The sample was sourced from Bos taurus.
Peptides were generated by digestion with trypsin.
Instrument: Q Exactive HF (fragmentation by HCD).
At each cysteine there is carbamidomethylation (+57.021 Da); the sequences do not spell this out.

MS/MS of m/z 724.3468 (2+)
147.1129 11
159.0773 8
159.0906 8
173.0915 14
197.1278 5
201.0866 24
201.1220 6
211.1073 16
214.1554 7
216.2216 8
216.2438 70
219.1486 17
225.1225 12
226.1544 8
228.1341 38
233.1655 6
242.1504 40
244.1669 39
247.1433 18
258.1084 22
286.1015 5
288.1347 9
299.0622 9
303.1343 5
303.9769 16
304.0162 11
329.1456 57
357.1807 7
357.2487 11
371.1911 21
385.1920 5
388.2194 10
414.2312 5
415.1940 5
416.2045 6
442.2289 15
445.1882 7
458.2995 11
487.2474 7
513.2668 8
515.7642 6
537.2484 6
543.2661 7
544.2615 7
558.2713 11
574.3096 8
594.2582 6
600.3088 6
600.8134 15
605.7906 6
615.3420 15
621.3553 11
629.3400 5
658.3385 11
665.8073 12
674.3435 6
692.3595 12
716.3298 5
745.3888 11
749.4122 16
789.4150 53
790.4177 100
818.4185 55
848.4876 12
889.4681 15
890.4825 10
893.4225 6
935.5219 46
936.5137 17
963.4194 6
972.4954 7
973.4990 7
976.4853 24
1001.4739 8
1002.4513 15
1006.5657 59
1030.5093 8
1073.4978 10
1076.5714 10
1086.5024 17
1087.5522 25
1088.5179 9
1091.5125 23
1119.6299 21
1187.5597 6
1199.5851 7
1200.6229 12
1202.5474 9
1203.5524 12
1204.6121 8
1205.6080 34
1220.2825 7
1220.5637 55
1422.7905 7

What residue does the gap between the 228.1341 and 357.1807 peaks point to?
A residue mass of 129.0426, that of glutamate (E), matches the observed gap of 129.0466.

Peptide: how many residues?
Peptide length = 13 residues.

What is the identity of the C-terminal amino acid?
The residue is lysine (K).

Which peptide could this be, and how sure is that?
- VQEDGTPFWSGPK (confidence 99%)

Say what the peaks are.
147.1129 = y1 | 244.1669 = y2 | 388.2194 = y4 | 574.3096 = y5 | 818.4185 = y7 | 976.4853 = y9 | 1091.5125 = y10 | 1220.5637 = y11 | 228.1341 = b2 | 357.1807 = b3 | 226.1544 = y2-18 | 371.1911 = y4-17 | 1073.4978 = y10-18 | 537.2484 = y10-18(2+) | 1202.5474 = y11-18 | 1203.5524 = y11-17 | 665.8073 = y12-18(2+) | 211.1073 = b2-17 | 159.0906 = immonium W